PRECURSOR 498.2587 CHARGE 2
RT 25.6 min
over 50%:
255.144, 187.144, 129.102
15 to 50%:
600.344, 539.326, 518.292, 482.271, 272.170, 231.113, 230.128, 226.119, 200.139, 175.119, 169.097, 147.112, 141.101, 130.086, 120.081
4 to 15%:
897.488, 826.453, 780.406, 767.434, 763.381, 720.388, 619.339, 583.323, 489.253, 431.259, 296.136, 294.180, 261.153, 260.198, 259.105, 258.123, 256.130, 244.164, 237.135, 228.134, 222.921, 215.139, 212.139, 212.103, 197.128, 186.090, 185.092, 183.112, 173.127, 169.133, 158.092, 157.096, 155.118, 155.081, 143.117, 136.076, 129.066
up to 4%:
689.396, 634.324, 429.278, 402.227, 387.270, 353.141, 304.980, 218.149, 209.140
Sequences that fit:
* QFTTSGNLK (prob. 0.99)
Modifications: none
Chemical formula: C43H70N12O15
Calculated monoisotopic mass: 994.5084 Da
Backbone bonds with an ion: 6 of 8
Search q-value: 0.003
Protein: Zinc finger and BTB domain-containing protein 17 (Zbtb17, Q60821)
Neutral mass: 994.503 Da
Marked peaks: y(1) 147.112 | y(2) 260.198 | y(4) 431.259 | y(5) 518.292 | y(6) 619.339 | y(7) 720.388 | y(1)-H2O 129.102 | y(1)-NH3 130.086 | b(2)-H2O 258.123 | b(2)-NH3 259.105 | parent-H2O(2+) 489.253 | imm F 120.081

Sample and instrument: In terms of species, the sample is from Mus musculus. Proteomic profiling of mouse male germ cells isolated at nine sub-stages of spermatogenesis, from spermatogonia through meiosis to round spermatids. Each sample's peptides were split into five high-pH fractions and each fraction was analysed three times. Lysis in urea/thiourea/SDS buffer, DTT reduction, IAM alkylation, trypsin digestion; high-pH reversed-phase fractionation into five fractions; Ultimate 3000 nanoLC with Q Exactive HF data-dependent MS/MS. Conditions of this sample: material: male germ cells; fraction: fraction 3. Enzyme used for proteolysis: trypsin. The instrument was Q Exactive HF, and the fragmentation method was HCD.